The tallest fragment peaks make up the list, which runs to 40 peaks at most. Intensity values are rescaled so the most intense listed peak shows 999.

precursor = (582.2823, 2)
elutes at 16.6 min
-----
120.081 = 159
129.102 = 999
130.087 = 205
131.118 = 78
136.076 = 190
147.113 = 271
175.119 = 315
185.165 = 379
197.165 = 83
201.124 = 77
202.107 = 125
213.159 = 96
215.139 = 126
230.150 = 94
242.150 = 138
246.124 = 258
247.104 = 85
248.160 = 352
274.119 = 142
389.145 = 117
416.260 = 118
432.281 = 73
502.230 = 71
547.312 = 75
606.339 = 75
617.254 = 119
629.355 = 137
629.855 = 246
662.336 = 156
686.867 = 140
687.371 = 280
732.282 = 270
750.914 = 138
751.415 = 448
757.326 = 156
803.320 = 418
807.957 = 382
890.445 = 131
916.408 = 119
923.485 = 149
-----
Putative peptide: no confident match

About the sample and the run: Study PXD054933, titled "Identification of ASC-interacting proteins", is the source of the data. Sample: Mus musculus. Conditions of this sample: material: bone marrow-derived macrophages; genotype: wild type; treatment: LPS plus ATP; dose: LPS 500 ng/mL, ATP 5 mM; extract: anti-ASC immunoprecipitation. Proteolysis: trypsin. These are HCD spectra acquired on Q Exactive HF.